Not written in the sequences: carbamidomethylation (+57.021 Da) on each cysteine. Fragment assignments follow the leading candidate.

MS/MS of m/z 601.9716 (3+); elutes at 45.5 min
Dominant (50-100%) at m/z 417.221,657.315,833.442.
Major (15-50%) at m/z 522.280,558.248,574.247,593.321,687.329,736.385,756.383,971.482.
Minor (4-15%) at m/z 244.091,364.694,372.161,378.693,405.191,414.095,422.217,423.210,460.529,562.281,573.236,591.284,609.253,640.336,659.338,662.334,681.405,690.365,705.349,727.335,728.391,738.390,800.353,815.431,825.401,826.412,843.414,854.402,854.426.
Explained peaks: y7 (833.442), y7(2+) (417.221), b5 (657.315), b6 (756.383), y6 (736.385), b4 (558.248), internal PPDTY (574.247), b8 (971.482), internal HWVV (522.280), b7(2+) (422.217), a6 (728.391), b3 (372.161), b6(2+) (378.693), b7 (843.414), b7-H2O (825.401), y7-H2O (815.431)
Peptide: YAHWVVSQPPDTYLK 0.99
Calculated monoisotopic mass: 1802.8992 Da | Precursor error: -3.4 ppm | Intensity explained: 64% | Backbone bonds with an ion: 7 of 14 | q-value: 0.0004 | Precursor neutral mass: 1802.893 Da | Order not fixed by the main ion series: Y1-H3, P10-K15

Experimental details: Sample species: Homo sapiens. Peptides were generated by digestion with trypsin.